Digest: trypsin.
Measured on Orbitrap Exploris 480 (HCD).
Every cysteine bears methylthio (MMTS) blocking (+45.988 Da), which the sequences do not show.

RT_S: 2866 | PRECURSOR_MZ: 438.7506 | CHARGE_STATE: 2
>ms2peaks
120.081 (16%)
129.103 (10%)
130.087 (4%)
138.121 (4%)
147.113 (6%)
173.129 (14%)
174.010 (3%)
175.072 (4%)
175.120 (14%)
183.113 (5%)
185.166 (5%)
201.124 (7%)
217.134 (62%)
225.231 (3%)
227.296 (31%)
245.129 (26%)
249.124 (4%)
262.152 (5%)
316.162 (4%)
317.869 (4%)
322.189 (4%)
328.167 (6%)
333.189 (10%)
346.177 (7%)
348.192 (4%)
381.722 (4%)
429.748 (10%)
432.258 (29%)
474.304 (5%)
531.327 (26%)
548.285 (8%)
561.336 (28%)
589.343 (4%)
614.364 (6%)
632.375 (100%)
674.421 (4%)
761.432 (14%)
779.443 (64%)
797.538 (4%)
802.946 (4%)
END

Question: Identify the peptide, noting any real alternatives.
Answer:
1. PFTVVASR	0.99

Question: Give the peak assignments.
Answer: 175.120 y1, 262.152 y2, 333.189 y3, 432.258 y4, 531.327 y5, 632.375 y6, 779.443 y7, 245.129 b2, 346.177 b3, 316.162 y3-NH3, 614.364 y6-H2O, 761.432 y7-H2O, 328.167 b3-H2O, 217.134 a2, 429.748 precursor-H2O++, 173.129 internal-TV-CO, 183.113 internal-TV-H2O, 201.124 internal-TV, 249.124 internal-FT, 348.192 internal-FTV, 120.081 immonium F

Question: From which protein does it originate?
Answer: Protein REDUCED CHLOROPLAST COVERAGE 2 (REC2, F4JKH6), residues 247 to 254 (other genes whose proteins hold it: 4).